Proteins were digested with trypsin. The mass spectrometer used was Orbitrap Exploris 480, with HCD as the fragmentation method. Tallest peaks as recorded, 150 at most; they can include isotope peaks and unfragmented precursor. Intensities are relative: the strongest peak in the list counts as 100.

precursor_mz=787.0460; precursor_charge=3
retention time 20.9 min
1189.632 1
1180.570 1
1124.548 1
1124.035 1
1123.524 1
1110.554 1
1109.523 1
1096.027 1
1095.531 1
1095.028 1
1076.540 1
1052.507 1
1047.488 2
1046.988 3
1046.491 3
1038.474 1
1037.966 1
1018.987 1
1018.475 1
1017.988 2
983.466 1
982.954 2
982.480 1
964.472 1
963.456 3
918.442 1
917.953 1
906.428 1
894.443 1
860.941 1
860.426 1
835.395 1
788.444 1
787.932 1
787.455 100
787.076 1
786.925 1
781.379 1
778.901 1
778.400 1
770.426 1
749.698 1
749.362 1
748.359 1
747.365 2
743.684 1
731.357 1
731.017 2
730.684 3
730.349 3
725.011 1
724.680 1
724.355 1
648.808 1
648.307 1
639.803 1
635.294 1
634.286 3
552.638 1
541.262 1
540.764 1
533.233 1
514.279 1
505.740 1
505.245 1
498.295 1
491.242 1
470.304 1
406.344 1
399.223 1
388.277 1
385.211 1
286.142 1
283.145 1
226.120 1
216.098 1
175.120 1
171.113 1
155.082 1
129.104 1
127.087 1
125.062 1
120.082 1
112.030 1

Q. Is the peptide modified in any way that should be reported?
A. None.

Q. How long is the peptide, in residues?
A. Peptide length = 24 residues.

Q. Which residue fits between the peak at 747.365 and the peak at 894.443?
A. The peaks are 147.078 apart, matching phenylalanine (F) with residue mass 147.068.

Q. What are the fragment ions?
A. 175.120 y1 +R, 533.233 y5, 634.286 y6 +T, 747.365 y7 +L, 894.443 y8 +F, 1052.507 y10 +GT, 1109.523 y11 +G, 1180.570 y12 +A, 860.426 y17++, 917.953 y18++ +D, 982.480 y19++ +E, 1017.988 y20++ +A, 1046.491 y21++ +G, 1095.028 y22++ +P, 1123.524 y23++ +G, 749.362 y23+++, 171.113 b2 +LG, 730.349 y7-NH3, 1037.966 y21-NH3++, 778.400 b8-H2O, 724.355 b16-H2O++, 781.379 parent-NH3+++, 127.087 internal GP-CO, 155.082 internal GP, 216.098 internal GGT, 226.120 internal PGA, 120.082 immonium F, 635.294 y6 13C, 731.357 y7-NH3 13C, 749.698 y23+++ 13C, 1038.474 y21-NH3++ 13C, 1046.988 y21++ 13C, 1047.488 y21++ 13C2, 1095.531 y22++ 13C, 1096.027 y22++ 13C2, 1124.035 y23++ 13C

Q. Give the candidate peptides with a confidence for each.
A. LGPGAEDRPGTQAGGTFLTGGEDR (highly likely)
Likely also present: VGEVILGATSEQGGTR, 2+, precursor 787.42. Ions: 286.142 b3, 385.211 b4, 498.295 b5, 835.395 y8, 906.428 y9, 963.456 y10, 1076.540 y11